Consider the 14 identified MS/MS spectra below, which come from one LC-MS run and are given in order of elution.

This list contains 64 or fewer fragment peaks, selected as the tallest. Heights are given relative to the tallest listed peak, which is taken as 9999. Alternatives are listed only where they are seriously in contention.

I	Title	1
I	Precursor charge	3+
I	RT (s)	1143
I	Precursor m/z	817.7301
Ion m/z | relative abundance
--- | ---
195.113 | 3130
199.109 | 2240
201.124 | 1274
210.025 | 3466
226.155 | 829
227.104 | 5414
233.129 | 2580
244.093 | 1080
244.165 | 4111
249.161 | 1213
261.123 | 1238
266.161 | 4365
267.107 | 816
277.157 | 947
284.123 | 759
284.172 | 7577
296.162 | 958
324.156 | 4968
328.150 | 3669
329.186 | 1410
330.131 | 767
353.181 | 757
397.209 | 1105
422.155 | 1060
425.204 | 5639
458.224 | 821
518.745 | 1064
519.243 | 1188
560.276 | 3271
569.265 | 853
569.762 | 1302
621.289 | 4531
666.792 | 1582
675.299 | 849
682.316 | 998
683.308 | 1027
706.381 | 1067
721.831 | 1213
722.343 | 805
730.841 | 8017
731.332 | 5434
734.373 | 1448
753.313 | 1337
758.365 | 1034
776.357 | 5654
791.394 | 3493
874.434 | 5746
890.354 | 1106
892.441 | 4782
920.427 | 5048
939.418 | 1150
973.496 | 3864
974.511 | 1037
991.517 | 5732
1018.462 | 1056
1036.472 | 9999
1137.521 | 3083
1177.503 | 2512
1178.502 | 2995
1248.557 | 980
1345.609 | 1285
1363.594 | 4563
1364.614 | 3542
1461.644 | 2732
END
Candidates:
  KAEEYLGTVPPETPYSEFEHK (99%)
Annotation: 284.172: y2, 560.276: y4, 776.357: y6, 939.418: y7, 1036.472: y8, 518.745: y8(2+), 1137.521: y9, 569.265: y9(2+), 682.316: y11(2+), 730.841: y12(2+), 329.186: b3, 458.224: b4, 621.289: b5, 734.373: b6, 791.394: b7, 892.441: b8, 991.517: b9, 266.161: y2-18, 1018.462: y8-18, 1248.557: y10-18, 1345.609: y11-18, 721.831: y12-18(2+), 874.434: b8-18, 973.496: b9-18, 706.381: a6, 195.113: internal-PP, 199.109: internal-TP, 201.124: internal-TV, 227.104: internal-PE, 233.129: internal-PY-28, 249.161: internal-YL-28, 261.123: internal-PY, 267.107: internal-EH, 277.157: internal-YL, 324.156: internal-PPE, 328.150: internal-PET, 330.131: internal-AEE, 422.155: internal-EEY, 425.204: internal-PPET, 675.299: internal-PETPYS, 753.313: internal-PYSEFE, 519.243: y8(2+) isotope

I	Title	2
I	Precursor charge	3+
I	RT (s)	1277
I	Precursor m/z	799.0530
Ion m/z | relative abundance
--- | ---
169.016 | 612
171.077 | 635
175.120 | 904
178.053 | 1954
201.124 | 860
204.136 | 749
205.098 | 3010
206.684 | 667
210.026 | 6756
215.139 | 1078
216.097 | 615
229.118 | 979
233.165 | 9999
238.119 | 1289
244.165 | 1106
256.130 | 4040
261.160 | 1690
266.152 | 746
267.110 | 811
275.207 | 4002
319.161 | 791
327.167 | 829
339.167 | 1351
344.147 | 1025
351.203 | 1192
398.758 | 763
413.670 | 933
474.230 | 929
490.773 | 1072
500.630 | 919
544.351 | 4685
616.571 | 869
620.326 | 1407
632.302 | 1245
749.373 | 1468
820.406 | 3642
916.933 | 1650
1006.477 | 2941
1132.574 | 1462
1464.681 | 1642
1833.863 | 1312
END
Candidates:
  LFGGSTPGTITNNEWAEETDKK (90%)
Annotation: 275.207: y2, 620.326: y5, 749.373: y6, 820.406: y7, 1006.477: y8, 1464.681: y12, 916.933: y16(2+), 261.160: b2, 233.165: a2, 238.119: internal-TPG-18, 256.130: internal-TPG

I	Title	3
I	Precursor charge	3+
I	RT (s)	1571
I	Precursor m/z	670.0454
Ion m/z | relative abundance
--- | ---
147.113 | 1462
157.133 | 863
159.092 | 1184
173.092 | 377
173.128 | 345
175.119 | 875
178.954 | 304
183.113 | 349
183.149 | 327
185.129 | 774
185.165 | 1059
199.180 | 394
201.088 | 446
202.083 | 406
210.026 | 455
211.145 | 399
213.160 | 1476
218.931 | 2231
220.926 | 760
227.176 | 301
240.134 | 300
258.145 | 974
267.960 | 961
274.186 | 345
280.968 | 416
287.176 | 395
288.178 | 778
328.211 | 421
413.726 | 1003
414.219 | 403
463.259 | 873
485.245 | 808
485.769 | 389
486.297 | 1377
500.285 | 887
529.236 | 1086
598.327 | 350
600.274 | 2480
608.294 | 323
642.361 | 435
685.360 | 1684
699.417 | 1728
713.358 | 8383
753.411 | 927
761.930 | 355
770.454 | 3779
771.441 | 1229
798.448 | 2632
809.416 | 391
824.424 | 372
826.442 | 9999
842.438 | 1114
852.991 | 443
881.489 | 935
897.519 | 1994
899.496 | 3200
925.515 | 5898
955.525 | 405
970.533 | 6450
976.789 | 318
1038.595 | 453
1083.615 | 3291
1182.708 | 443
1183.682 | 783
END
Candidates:
  NREEALLVLAEAGRPLEK (99%)
Annotation: 147.113: y1, 486.297: y4, 699.417: y6, 770.454: y7, 899.496: y8, 970.533: y9, 485.769: y9(2+), 1083.615: y10, 529.236: b4, 600.274: b5, 713.358: b6, 826.442: b7, 413.726: b7(2+), 925.515: b8, 463.259: b8(2+), 1038.595: b9, 761.930: b14(2+), 258.145: y2-18, 881.489: y8-18, 809.416: b7-17, 685.360: a6, 798.448: a7, 897.519: a8, 157.133: internal-AL-28, 173.092: internal-EA-28, 183.149: internal-PL-28, 185.129: internal-AL, 185.165: internal-LV-28, 199.180: internal-LL-28, 201.088: internal-EA, 211.145: internal-PL, 213.160: internal-LV, 227.176: internal-LL

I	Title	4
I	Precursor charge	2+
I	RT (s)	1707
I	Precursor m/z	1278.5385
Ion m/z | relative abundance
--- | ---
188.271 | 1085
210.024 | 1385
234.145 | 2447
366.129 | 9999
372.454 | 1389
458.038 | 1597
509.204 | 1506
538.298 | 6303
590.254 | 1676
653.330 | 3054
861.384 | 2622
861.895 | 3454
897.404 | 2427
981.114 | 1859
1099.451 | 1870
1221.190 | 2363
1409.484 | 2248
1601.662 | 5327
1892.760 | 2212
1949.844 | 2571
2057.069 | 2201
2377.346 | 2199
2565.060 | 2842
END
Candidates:
  SDYLQGGFSGSDATASDEDDLYSR (90%)
Annotation: 538.298: y4, 653.330: y5, 897.404: y7, 1601.662: y15, 1892.760: y18, 366.129: b3, 1099.451: b11, 590.254: b5-17

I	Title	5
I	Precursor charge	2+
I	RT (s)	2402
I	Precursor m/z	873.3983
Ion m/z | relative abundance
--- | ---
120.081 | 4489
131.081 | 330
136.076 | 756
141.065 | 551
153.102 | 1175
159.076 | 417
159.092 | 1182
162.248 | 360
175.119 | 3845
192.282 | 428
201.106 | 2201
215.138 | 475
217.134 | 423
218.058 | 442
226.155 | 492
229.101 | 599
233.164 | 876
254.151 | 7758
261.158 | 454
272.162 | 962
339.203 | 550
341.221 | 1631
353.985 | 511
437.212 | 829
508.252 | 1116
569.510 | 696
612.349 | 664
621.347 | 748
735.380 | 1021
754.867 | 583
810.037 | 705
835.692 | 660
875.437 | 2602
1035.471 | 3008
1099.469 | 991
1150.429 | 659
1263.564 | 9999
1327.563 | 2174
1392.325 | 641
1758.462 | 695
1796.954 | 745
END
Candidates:
  GTLFPMC(cam)GM(ox)NLAFDR (95%)
Annotation: 175.119: y1, 437.212: y3, 508.252: y4, 735.380: y6, 1099.469: y9, 1327.563: y11, 159.076: b2, 272.162: b3, 875.437: y8-64, 1035.471: y9-64, 1263.564: y11-64, 141.065: b2-18, 254.151: b3-18, 131.081: a2, 201.106: internal-PM-28, 215.138: internal-TL, 218.058: internal-C(cam)G, 229.101: internal-PM, 120.081: imm. F

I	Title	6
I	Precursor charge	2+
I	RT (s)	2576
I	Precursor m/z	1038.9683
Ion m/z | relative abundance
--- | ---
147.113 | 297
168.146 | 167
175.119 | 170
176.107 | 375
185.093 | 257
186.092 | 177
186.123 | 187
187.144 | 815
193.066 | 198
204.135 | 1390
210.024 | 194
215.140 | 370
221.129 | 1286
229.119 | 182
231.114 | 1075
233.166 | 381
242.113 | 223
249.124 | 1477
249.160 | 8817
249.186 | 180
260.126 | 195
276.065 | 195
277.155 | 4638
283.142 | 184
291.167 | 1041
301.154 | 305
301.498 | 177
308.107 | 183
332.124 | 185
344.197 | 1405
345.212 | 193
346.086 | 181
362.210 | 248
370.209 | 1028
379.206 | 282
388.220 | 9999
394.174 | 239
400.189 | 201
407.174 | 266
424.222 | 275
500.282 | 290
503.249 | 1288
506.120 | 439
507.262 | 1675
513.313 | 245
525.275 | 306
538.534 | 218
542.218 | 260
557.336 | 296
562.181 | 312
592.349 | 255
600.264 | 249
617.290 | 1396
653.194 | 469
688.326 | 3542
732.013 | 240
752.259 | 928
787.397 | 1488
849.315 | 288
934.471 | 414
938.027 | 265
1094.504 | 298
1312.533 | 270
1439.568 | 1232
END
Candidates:
  YIFTIDDDC(cam)FVANDPSGK (99%)
Annotation: 147.113: y1, 204.135: y2, 291.167: y3, 388.220: y4, 503.249: y5, 617.290: y6, 688.326: y7, 787.397: y8, 934.471: y9, 1094.504: y10, 1439.568: y13, 277.155: b2, 424.222: b3, 525.275: b4, 186.123: y2-18, 370.209: y4-18, 600.264: y6-17, 507.262: b4-18, 249.160: a2, 185.093: internal-PS, 187.144: internal-TI-28, 215.140: internal-TI, 221.129: internal-FT-28, 229.119: internal-ID, 231.114: internal-FT-18, 242.113: internal-PSG, 249.124: internal-FT, 276.065: internal-DC(cam), 308.107: internal-C(cam)F, 344.197: internal-IFT-18, 362.210: internal-IFT, 407.174: internal-C(cam)FV, 506.120: internal-DDDC(cam)

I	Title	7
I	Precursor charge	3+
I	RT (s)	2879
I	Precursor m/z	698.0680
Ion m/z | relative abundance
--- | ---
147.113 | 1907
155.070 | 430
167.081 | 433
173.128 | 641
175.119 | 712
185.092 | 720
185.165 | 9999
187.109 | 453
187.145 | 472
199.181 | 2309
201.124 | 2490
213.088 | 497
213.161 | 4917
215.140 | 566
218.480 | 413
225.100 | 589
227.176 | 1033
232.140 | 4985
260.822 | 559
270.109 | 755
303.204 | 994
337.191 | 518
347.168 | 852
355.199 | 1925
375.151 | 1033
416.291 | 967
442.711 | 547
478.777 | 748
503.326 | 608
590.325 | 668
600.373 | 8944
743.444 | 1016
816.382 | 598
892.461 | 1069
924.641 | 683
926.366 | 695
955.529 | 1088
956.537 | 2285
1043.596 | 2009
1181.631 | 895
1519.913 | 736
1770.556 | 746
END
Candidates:
  VIITSADVLHSWAVPSLGVK (90%)
Annotation: 147.113: y1, 303.204: y3, 416.291: y4, 503.326: y5, 600.373: y6, 478.777: y9(2+), 1043.596: y10, 213.161: b2, 185.165: a2, 167.081: internal-PS-18, 173.128: internal-SL-28, 185.092: internal-PS, 187.145: internal-IT-28, 199.181: internal-II-28, 201.124: internal-SL, 215.140: internal-IT, 225.100: internal-HS, 227.176: internal-II, 355.199: internal-AVPS, 375.151: internal-TSAD

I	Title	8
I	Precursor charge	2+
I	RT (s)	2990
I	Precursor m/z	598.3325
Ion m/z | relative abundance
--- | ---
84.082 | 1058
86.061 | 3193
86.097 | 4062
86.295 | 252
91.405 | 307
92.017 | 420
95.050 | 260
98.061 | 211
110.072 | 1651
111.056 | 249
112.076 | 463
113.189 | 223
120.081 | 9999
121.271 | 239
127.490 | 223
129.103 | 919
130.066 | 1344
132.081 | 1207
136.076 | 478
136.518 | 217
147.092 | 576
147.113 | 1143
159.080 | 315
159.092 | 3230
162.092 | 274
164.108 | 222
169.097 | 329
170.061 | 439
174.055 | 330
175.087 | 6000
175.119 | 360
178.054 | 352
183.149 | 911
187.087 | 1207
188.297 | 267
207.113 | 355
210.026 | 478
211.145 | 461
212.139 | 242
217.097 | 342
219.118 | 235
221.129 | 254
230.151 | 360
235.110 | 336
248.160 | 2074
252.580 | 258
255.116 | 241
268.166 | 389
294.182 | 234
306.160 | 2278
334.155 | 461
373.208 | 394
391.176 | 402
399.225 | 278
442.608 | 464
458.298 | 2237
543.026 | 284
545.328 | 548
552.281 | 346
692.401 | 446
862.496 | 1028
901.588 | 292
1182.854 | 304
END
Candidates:
  FWGLFSPITK (99%)
Annotation: 147.113: y1, 248.160: y2, 458.298: y4, 545.328: y5, 692.401: y6, 862.496: y8, 334.155: b2, 391.176: b3, 129.103: y1-18, 230.151: y2-18, 306.160: a2, 183.149: internal-PI-28, 211.145: internal-PI, 399.225: internal-SPIT, 84.082: imm. K-17, 86.097: imm. L/I, 120.081: imm. F, 159.092: imm. W

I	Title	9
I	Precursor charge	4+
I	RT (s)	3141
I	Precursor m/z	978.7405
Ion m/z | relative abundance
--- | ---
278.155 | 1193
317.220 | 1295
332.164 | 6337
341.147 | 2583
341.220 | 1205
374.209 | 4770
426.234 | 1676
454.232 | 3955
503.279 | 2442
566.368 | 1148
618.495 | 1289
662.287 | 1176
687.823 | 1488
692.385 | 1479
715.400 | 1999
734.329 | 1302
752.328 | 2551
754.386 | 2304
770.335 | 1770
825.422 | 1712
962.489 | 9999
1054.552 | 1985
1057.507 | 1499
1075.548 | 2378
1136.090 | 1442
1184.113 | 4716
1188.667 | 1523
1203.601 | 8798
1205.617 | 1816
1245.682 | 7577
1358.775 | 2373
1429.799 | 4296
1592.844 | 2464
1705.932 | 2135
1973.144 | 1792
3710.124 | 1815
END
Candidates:
  SLMAPYLPQGGTGAGGSPYSEGGALYALGLIHANHGEGIK (90%)
Annotation: 317.220: y3, 503.279: y5, 754.386: y7, 825.422: y8, 962.489: y9, 1075.548: y10, 1188.667: y11, 1245.682: y12, 1358.775: y13, 1429.799: y14, 715.400: y14(2+), 1592.844: y15, 1705.932: y16, 1184.113: y23(2+), 332.164: b3, 374.209: internal-PYL

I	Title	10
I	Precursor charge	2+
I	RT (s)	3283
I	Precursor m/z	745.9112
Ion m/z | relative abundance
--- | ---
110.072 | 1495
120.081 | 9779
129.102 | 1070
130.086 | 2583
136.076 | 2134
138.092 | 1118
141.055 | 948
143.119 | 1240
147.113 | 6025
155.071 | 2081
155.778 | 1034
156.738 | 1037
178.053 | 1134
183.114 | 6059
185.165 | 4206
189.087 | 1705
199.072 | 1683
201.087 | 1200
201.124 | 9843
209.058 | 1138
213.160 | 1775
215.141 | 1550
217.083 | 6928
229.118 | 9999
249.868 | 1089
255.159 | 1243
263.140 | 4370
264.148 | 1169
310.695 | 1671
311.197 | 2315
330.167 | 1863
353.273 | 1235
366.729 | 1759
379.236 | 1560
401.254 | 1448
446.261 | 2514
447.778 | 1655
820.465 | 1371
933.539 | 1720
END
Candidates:
  VESELLQFVEAVK (90%)
Annotation: 147.113: y1, 446.261: y4, 820.465: y7, 933.539: y8, 229.118: b2, 129.102: y1-18, 130.086: y1-17, 201.124: a2, 189.087: internal-ES-28, 199.072: internal-ES-18, 201.087: internal-EA, 217.083: internal-ES, 330.167: internal-SEL, 120.081: imm. F

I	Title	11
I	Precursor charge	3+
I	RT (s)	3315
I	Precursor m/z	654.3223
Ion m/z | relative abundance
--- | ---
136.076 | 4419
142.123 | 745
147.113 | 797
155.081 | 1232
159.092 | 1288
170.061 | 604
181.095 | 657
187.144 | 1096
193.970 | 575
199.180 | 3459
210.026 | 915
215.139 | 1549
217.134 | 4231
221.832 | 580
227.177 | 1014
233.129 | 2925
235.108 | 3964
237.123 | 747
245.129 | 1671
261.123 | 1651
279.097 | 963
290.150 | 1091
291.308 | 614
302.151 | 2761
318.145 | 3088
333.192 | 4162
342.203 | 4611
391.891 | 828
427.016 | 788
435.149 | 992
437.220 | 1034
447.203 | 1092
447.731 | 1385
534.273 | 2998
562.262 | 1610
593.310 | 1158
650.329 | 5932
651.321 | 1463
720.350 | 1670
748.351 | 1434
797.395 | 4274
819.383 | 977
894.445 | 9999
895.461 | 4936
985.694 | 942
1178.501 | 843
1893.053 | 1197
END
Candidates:
  LTYDSSVAMVPFGPYWK (90%)
Annotation: 147.113: y1, 333.192: y2, 593.310: y4, 650.329: y5, 797.395: y6, 894.445: y7, 447.731: y7(2+), 215.139: b2, 748.351: b7-18, 819.383: b8-18, 187.144: a2, 155.081: internal-GP, 217.134: internal-PF-28, 233.129: internal-PY-28, 245.129: internal-PF, 261.123: internal-PY, 279.097: internal-YD, 302.151: internal-VAM, 318.145: internal-GPY, 447.203: internal-PYW, 562.262: internal-PFGPY, 136.076: imm. Y, 159.092: imm. W

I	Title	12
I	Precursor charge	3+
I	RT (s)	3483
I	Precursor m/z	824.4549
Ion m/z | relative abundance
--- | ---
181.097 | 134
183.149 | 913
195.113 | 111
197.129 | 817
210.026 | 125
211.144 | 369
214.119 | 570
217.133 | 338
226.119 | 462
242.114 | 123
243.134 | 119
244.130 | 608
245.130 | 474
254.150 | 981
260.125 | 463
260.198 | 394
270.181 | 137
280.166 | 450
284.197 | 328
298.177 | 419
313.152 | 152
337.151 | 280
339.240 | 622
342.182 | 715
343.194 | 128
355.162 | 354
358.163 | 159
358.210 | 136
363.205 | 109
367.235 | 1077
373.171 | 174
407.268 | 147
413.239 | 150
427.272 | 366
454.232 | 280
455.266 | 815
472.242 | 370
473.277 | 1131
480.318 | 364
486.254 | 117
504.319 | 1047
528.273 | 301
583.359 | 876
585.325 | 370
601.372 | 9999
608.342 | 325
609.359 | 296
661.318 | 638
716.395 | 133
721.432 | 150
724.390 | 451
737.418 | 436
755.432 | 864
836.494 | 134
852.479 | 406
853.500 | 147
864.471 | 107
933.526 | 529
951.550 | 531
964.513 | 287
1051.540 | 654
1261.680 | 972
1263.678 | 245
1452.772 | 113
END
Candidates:
  TGTPVGLIEDKVPLSTFDPPFLK (90%)
Annotation: 260.198: y2, 407.268: y3, 504.319: y4, 601.372: y5, 716.395: y6, 964.513: y8, 1051.540: y9, 1261.680: y11, 260.125: b3, 242.114: b3-18, 608.342: b7-18, 721.432: b8-18, 183.149: internal-PL-28, 195.113: internal-PP, 197.129: internal-PV, 211.144: internal-PL, 217.133: internal-PF-28, 243.134: internal-IE, 244.130: internal-DK, 245.130: internal-PF, 254.150: internal-PVG, 270.181: internal-VGL, 280.166: internal-TPV-18, 284.197: internal-GLI, 298.177: internal-TPV, 342.182: internal-PPF, 355.162: internal-EDK-18, 358.163: internal-IED, 358.210: internal-PFL, 367.235: internal-PVGL, 373.171: internal-EDK, 413.239: internal-GLIE, 455.266: internal-PPFL, 472.242: internal-EDKV, 480.318: internal-PVGLI, 486.254: internal-IEDK, 609.359: internal-PVGLIE, 661.318: internal-PLSTFD

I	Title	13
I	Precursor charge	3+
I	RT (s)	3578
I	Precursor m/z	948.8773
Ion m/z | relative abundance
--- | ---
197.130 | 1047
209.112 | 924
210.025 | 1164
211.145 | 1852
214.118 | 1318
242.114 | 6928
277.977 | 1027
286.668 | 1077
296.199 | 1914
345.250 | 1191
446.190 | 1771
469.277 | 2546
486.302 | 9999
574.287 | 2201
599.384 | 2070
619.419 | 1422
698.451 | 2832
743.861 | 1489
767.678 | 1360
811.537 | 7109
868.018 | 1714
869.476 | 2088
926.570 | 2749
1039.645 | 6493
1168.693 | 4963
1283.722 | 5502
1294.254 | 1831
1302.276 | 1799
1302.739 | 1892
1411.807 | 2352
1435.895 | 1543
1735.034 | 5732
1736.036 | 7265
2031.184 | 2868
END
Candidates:
  (ac)-AQPSSSSKPVVPLLKDELDIVIPTIR (90%)
Annotation: 486.302: y4, 599.384: y5, 698.451: y6, 811.537: y7, 926.570: y8, 1039.645: y9, 1168.693: y10, 1283.722: y11, 1411.807: y12, 1735.034: y15, 868.018: y15(2+), 242.114: b2, 469.277: y4-17, 214.118: a2, 211.145: internal-PL, 296.199: internal-PVV, 446.190: internal-PSSSS, 619.419: internal-PVVPLL, 1736.036: y15 isotope

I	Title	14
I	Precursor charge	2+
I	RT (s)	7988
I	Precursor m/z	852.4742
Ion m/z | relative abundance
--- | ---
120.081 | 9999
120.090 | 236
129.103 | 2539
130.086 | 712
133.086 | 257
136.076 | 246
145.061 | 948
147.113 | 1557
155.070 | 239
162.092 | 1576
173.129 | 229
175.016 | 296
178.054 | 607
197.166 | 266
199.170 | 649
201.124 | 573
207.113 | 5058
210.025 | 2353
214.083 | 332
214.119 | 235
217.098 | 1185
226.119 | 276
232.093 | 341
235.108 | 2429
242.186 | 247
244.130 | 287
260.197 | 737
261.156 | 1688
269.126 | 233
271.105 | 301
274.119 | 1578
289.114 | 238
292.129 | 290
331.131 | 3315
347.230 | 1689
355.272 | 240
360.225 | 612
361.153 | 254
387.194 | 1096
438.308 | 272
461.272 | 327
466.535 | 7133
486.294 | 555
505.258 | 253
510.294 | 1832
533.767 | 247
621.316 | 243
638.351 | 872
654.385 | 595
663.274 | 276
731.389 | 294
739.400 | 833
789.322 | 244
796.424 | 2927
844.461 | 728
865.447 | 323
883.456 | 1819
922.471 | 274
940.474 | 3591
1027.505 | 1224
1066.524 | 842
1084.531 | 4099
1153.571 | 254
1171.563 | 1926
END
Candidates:
  KLIM(ox)NDLLNATTVNK (90%)
Annotation: 147.113: y1, 261.156: y2, 360.225: y3, 461.272: y4, 242.186: b2, 355.272: b3, 844.461: b7, 129.103: y1-18, 130.086: y1-17, 244.130: y2-17, 438.308: b4-64

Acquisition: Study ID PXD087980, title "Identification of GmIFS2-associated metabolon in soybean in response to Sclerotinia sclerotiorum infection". organism=Glycine max. The study looks for proteins that associate with soybean isoflavone synthase 2 (GmIFS2) in stems infected with Sclerotinia sclerotiorum, to characterise the isoflavonoid metabolon linked to glyceollin biosynthesis. GmIFS2-YFP transgenic plants were pulled down with anti-GFP beads and compared with wild-type extracts spiked with recombinant YFP, with three biological replicates per group. Proteins were cut into peptides with trypsin. Tandem mass spectra were obtained on Q Exactive.